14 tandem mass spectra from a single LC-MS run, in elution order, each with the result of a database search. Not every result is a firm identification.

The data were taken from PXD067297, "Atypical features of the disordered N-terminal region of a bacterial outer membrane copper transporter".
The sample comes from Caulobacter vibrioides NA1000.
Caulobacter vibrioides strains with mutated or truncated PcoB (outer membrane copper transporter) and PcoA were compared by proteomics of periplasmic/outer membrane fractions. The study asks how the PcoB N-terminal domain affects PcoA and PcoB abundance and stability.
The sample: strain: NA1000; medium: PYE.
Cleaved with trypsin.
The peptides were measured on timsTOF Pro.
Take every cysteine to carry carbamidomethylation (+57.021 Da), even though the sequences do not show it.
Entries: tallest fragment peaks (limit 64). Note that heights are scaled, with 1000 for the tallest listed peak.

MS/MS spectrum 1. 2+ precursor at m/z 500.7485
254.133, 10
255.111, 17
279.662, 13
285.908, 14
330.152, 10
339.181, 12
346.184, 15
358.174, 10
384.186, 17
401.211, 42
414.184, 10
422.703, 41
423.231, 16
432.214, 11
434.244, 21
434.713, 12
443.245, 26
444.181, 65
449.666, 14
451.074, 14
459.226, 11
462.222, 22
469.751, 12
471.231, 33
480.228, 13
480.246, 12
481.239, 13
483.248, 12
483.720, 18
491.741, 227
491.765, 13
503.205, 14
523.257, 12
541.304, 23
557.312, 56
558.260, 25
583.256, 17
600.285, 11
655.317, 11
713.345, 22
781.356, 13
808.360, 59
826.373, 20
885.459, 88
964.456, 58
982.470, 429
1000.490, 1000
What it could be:
- DRGDRPER	0.95
PTMs: none; Elemental formula: C38H65N17O15; Explained intensity: 61%; Bond coverage: 4 of 7; Organism: Caulobacter vibrioides; Order not shown by the fragments: R2-D4, P6-E7
Assignments: 401.211 y3; 557.312 y4; 885.459 y7; 444.181 b4; 600.285 b5; 826.373 b7; 384.186 y3-NH3; 655.317 y5-NH3; 583.256 b5-NH3; 808.360 b7-H2O; 491.741 precursor-H2O++; 1000.490 precursor

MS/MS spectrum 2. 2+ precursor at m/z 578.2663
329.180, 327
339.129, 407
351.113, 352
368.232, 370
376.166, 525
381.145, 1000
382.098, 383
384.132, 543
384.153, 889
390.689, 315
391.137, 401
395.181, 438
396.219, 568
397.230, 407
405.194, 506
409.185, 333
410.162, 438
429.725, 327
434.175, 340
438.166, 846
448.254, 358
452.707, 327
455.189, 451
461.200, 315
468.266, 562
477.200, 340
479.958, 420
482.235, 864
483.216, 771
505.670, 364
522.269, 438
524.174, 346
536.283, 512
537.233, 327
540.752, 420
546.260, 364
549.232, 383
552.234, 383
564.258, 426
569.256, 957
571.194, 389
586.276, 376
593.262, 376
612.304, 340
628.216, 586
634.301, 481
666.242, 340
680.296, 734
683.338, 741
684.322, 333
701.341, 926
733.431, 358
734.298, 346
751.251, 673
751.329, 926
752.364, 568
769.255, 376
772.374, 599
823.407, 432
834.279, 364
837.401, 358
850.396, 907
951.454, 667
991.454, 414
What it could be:
- GPNDAPQAVGTE	0.99
PTMs: none; Elemental formula: C47H74N14O20; Explained intensity: 31%; Bond coverage: 6 of 11; Organism: Caulobacter vibrioides; Order not shown by the fragments: G1-D4, G10-E12
Assignments: 405.194 y4; 701.341 y7; 772.374 y8; 384.153 b4; 455.189 b5; 552.234 b6; 680.296 b7; 751.329 b8; 850.396 b9; 586.276 y6-H2O; 683.338 y7-H2O; 684.322 y7-NH3; 734.298 b8-NH3; 569.256 precursor-H2O++; 329.180 AVGT internal; 396.219 PQAV internal

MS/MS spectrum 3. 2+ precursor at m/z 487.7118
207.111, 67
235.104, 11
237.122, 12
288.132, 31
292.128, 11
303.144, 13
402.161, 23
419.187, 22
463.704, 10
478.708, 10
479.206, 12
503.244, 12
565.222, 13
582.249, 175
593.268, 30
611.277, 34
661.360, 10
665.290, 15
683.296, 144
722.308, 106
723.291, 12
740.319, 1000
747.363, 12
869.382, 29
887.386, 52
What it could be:
- FSEDSYAR	0.35
Assignments: 611.277 y5; 740.319 y6; 235.104 b2; 593.268 y5-H2O; 722.308 y6-H2O; 723.291 y6-NH3; 207.111 a2; 478.708 precursor-H2O++; 479.206 precursor-NH3++

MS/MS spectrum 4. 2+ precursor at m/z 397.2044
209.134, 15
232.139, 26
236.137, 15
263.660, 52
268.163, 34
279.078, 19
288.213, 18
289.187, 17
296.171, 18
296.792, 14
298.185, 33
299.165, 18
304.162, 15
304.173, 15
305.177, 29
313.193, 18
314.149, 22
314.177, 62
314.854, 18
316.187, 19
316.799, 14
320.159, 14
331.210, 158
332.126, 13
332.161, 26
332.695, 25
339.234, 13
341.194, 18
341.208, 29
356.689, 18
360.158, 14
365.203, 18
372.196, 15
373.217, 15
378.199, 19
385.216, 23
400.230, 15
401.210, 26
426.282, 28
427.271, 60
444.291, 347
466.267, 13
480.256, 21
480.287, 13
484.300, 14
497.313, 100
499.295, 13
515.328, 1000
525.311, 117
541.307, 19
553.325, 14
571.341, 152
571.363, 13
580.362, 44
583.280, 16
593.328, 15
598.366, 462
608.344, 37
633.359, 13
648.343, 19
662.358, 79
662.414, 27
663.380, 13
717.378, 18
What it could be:
- MM(ox)ALVGR	0.95
- M(ox)MALVGR	0.05
Same sequence; the site is what is uncertain.
PTMs: oxidation on M2; Elemental formula: C32H60N10O9S2; Explained intensity: 63%; Bond coverage: 5 of 6; Organism: Caulobacter vibrioides; Order not shown by the fragments: G6-R7
Assignments, taking the likeliest candidate: 232.139 y2; 331.210 y3; 444.291 y4; 515.328 y5; 662.358 y6; 279.078 b2; 314.177 y3-NH3; 426.282 y4-H2O; 427.271 y4-NH3; 598.366 y6-CH4SO; 365.203 precursor-CH4SO++; 332.161 M(ox)AL internal

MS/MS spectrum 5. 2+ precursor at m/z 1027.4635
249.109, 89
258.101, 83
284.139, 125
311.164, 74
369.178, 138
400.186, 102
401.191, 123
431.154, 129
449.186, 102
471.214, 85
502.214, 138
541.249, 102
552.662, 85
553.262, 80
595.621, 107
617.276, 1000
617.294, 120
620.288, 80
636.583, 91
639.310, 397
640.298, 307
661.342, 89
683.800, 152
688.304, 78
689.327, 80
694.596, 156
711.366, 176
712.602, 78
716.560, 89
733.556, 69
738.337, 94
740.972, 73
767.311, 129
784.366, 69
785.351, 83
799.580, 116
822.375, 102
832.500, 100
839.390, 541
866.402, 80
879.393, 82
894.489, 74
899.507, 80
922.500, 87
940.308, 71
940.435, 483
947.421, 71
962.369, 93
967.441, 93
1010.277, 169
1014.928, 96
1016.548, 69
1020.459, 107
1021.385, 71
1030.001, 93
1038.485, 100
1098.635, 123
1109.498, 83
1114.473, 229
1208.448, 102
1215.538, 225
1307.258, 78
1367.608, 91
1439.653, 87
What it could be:
- AGEAAPAAAETPAEEAPAAETE	0.90
PTMs: none; Elemental formula: C85H132N22O37; Explained intensity: 40%; Bond coverage: 8 of 21; Organism: Caulobacter vibrioides; Order not shown by the fragments: A1-A5, P6-A8, A9-E10, P12-E15, P17-A18, A19-E20, T21-E22
Assignments: 249.109 y2; 449.186 y4; 617.276 y6; 688.304 y7; 1114.473 y11; 1215.538 y12; 400.186 b5; 639.310 b8; 839.390 b10; 940.435 b11; 502.214 y5-H2O; 369.178 EAAP internal

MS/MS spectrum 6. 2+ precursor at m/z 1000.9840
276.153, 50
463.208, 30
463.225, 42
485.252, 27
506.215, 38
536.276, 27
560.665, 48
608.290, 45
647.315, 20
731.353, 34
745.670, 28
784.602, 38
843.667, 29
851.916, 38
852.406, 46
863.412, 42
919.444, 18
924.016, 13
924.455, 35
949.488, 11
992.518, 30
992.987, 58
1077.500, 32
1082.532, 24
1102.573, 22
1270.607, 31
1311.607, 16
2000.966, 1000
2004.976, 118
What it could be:
- AIDYLNPHGTSTPVGDSKE	0.90
PTMs: none; Elemental formula: C86H133N23O32; Explained intensity: 68%; Bond coverage: 6 of 18; Organism: Caulobacter vibrioides; Order not shown by the fragments: A1-Y4, L5-N6, P7-H8, G9-T10, S11-T12, P13-S17, K18-E19
Assignments: 276.153 y2; 731.353 y7; 919.444 y9; 1077.500 y11; 1311.607 y13; 463.225 b4; 924.455 b8; 1082.532 b10; 1270.607 b12; 863.412 b17++; 647.315 y13-H2O++; 2000.966 precursor

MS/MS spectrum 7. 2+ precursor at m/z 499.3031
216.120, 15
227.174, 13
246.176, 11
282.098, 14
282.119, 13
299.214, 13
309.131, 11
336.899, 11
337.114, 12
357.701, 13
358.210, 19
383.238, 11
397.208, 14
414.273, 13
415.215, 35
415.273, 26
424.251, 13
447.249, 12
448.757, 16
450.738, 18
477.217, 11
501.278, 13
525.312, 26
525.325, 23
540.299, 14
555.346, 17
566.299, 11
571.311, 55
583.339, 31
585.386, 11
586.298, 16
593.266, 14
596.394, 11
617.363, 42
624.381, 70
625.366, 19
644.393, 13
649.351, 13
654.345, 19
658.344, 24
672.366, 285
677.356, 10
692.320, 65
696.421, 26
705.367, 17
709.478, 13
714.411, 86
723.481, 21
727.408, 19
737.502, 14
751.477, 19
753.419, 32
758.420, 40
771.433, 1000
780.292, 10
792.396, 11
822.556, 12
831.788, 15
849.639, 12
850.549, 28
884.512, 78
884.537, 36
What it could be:
- LIVTRPAVE	0.99
PTMs: none; Elemental formula: C45H80N12O13; Explained intensity: 61%; Bond coverage: 7 of 8; Organism: Caulobacter vibrioides; Order not shown by the fragments: P6-A7
Assignments: 415.215 y4; 571.311 y5; 672.366 y6; 771.433 y7; 884.512 y8; 227.174 b2; 751.477 b7; 850.549 b8; 397.208 y4-H2O; 654.345 y6-H2O; 753.419 y7-H2O; 723.481 a7

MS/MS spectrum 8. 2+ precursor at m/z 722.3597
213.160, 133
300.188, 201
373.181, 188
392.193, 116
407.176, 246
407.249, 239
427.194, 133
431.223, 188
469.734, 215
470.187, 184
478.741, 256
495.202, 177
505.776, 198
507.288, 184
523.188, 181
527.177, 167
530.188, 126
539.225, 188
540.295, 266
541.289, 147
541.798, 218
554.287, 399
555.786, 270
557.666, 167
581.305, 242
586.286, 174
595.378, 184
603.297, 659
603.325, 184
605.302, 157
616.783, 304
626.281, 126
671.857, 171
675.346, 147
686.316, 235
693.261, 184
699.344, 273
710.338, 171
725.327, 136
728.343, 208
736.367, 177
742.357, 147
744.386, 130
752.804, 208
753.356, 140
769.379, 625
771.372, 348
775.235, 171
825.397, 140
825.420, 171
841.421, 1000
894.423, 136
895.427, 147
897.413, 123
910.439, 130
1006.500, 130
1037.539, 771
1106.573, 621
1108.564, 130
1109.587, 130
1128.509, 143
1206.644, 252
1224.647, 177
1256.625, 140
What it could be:
- VLSGPNMAAPVSVSD	0.65
Assignments: 407.176 y4; 603.297 y6; 213.160 b2; 300.188 b3; 699.344 b7; 841.421 b9; 1037.539 b11; 753.356 b8-NH3; 1106.573 b12-H2O

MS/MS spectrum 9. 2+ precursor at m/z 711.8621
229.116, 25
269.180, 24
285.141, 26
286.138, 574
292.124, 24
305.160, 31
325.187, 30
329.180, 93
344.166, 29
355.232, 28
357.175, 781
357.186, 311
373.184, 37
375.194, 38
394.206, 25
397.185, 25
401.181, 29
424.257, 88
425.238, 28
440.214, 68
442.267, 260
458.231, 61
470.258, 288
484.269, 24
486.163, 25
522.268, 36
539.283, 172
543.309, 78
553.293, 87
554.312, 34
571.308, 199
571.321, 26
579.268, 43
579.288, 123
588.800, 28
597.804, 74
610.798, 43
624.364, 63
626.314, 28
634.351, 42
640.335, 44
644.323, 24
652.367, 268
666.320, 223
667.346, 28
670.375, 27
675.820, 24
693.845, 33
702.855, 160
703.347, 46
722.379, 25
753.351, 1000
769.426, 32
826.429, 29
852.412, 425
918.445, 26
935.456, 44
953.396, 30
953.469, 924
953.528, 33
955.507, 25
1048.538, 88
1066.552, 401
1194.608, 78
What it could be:
- DLGAITVSSGFAER	0.99
PTMs: none; Elemental formula: C61H99N17O22; Explained intensity: 83%; Bond coverage: 10 of 13; Organism: Caulobacter vibrioides; Order not shown by the fragments: D1-L2, A12-R14
Assignments: 375.194 y3; 522.268 y4; 579.288 y5; 666.320 y6; 753.351 y7; 852.412 y8; 953.469 y9; 1066.552 y10; 1194.608 y12; 597.804 y12++; 229.116 b2; 286.138 b3; 357.175 b4; 470.258 b5; 571.308 b6; 670.375 b7; 1048.538 b11; 357.186 y3-H2O; 935.456 y9-H2O; 588.800 y12-H2O++; 553.293 b6-H2O; 652.367 b7-H2O; 826.429 b9-H2O; 329.180 a4; 442.267 a5; 543.309 a6; 702.855 precursor-H2O++; 703.347 precursor-NH3++; 355.232 LGAI internal

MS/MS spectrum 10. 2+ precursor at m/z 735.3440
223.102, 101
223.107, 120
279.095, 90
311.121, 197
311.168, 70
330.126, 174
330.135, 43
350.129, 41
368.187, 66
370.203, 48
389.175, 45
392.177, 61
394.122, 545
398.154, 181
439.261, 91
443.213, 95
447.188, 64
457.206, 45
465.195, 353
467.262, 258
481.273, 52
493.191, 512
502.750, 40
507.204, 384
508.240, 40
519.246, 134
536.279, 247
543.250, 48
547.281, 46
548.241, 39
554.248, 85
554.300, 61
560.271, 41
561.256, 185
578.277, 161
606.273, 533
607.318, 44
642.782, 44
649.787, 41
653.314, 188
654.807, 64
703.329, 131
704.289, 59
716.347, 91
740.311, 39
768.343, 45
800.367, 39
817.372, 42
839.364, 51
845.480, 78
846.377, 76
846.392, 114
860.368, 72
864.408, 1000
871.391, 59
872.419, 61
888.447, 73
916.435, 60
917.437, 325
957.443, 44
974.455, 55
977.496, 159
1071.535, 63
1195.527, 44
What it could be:
- YDDVLPNVGVSYE	0.99
PTMs: none; Elemental formula: C66H96N14O24; Explained intensity: 59%; Bond coverage: 9 of 12; Organism: Caulobacter vibrioides; Order not shown by the fragments: Y1-D2, G9-V10, Y12-E13
Assignments: 311.121 y2; 398.154 y3; 554.248 y5; 653.314 y6; 864.408 y8; 977.496 y9; 279.095 b2; 394.122 b3; 493.191 b4; 606.273 b5; 703.329 b6; 817.372 b7; 916.435 b8; 846.392 y8-H2O; 465.195 a4; 578.277 a5; 888.447 a8; 311.168 PNV internal; 330.126 DDV internal; 443.213 DDVL internal; 467.262 PNVGV internal

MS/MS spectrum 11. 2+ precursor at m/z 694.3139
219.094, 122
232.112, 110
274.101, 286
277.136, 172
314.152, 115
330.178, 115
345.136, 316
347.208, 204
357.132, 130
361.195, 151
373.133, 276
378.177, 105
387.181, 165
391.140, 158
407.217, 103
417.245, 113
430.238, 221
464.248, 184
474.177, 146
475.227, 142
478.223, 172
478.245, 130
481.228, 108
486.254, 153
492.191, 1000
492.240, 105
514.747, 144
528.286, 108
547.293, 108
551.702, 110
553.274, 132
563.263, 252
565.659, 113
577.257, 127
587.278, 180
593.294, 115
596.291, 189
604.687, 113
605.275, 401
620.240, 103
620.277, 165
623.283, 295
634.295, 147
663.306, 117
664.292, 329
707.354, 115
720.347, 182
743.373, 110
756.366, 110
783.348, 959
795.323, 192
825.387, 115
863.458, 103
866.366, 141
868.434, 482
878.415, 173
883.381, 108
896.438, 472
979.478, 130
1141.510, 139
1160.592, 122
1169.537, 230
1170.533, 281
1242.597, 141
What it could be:
- AFGVMGGYITGDAE	0.80
Assignments: 219.094 y2; 391.140 y4; 492.191 y5; 605.275 y6; 563.263 b6; 620.277 b7; 783.348 b8; 896.438 b9; 1169.537 b12; 373.133 y4-H2O; 474.177 y5-H2O; 587.278 y6-H2O; 878.415 b9-H2O; 979.478 b10-H2O; 868.434 a9; 274.101 TGD internal; 1170.533 b12 isotope

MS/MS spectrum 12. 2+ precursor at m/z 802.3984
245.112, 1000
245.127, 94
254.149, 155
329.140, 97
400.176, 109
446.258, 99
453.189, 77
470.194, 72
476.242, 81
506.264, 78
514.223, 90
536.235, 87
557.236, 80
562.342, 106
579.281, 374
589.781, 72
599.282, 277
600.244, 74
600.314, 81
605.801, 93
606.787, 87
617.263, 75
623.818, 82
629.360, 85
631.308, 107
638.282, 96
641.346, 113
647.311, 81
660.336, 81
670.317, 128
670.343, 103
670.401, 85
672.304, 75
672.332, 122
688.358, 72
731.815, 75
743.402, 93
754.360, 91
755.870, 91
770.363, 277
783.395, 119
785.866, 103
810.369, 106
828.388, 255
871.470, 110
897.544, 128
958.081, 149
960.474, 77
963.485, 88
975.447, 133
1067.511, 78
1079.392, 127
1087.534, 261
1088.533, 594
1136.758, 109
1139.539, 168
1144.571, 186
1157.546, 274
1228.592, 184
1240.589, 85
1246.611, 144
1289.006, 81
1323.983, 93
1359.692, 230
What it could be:
- AAADAAQATGFLSALPE	0.99
PTMs: none; Elemental formula: C70H110N18O25; Explained intensity: 40%; Bond coverage: 9 of 16; Organism: Caulobacter vibrioides; Order not shown by the fragments: A1-D4, A6-Q7, T9-G10, S13-A14, P16-E17
Assignments: 245.112 y2; 629.360 y6; 329.140 b4; 400.176 b5; 599.282 b7; 670.317 b8; 828.388 b10; 975.447 b11; 1088.533 b12; 1246.611 b14; 1359.692 b15; 810.369 b10-H2O; 1157.546 b13-H2O; 1228.592 b14-H2O

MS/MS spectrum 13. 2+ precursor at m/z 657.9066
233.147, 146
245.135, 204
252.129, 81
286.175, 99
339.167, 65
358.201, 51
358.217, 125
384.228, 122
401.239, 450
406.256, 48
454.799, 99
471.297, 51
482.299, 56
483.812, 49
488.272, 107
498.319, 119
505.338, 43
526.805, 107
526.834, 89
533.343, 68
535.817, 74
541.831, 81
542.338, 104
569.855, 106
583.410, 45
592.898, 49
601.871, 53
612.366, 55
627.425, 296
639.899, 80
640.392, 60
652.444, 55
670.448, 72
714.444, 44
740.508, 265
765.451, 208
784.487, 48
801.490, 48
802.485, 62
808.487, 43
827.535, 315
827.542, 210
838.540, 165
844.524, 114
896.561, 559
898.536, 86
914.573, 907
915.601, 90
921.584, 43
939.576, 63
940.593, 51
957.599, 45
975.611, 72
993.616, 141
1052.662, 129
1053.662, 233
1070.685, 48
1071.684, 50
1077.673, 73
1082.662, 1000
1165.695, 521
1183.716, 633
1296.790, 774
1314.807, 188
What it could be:
- MLLLLGAKLELT	0.35
Assignments: 233.147 y2; 844.524 y8; 957.599 y9; 1070.685 y10; 245.135 b2; 358.217 b3; 471.297 b4; 1082.662 b10; 541.831 b10++; 939.576 y9-H2O; 1052.662 y10-H2O; 1053.662 y10-NH3; 526.834 y10-H2O++; 1314.807 precursor; 1071.684 y10 isotope

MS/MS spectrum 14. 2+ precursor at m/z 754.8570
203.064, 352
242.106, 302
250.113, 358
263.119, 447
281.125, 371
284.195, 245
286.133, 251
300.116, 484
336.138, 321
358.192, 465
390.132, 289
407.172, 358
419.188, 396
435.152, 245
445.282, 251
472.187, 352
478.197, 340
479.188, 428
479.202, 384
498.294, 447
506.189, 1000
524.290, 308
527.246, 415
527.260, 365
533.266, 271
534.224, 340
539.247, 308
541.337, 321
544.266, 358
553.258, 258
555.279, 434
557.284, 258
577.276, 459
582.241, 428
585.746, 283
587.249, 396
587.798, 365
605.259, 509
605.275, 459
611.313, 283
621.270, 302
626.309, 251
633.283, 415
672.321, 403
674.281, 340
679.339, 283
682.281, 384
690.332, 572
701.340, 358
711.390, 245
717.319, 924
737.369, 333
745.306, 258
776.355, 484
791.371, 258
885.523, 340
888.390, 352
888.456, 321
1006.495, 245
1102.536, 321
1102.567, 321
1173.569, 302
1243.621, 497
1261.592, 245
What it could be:
- AGDDFVLGLDVASTE	0.80
Assignments: 336.138 y3; 407.172 y4; 621.270 y6; 791.371 y8; 506.189 b5; 605.259 b6; 888.456 b9; 1102.536 b11; 1173.569 b12; 587.249 b6-H2O